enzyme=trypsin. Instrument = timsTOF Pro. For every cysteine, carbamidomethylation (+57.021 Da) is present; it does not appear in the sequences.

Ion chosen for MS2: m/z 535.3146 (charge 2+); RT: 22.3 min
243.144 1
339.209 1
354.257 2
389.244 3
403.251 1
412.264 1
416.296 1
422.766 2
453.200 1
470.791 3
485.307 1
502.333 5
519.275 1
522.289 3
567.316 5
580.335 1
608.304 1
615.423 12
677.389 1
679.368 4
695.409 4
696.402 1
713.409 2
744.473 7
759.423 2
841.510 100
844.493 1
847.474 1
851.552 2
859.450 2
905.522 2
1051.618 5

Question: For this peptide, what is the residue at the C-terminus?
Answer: K (lysine).

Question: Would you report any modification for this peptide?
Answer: No, none.

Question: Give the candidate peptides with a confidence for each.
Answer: {"EVPEILNKK": "very strong, 99%"}

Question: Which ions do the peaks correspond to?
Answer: y7 (841.510), y5 (615.423), y6 (744.473), y4 (502.333), int PEILNK (695.409), y3 (389.244), y8++ (470.791), b8-H2O (905.522), int NK (243.144), y4-NH3 (485.307)